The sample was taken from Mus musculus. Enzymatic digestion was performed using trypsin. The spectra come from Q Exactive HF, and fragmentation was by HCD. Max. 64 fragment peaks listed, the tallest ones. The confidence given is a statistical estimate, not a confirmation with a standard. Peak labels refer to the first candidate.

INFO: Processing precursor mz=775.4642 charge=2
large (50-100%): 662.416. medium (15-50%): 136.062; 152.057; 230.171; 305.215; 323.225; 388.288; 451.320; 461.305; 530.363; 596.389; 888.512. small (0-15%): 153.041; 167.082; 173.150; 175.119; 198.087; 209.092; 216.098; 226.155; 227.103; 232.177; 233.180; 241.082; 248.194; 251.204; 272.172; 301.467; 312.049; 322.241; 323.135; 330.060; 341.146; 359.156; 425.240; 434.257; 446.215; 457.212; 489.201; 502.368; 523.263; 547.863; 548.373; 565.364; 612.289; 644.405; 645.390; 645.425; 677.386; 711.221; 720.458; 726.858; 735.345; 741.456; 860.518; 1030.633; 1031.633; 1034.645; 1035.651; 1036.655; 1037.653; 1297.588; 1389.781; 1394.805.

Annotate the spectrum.
y1+ +K[TMTpro] at 451.320, y2+ +N at 565.364, y3+ +P at 662.416, y4++ +K[TMTpro] at 547.863, y5++ +P at 596.389, b3+ +[Acetyl]-TTN at 359.156, b5+ +PK[TMTpro] at 888.512, y3-H2O+ at 644.405, y3-NH3+ at 645.390, b2-H2O+ at 227.103, b3-H2O+ at 341.146, a5+ at 860.518, internal NPK[TMTpro]P at 741.456, whole tag at 305.215

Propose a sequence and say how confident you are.
[Acetyl]-TTNPK[TMTpro]PNK[TMTpro] - high

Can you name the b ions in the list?
b3 and b5.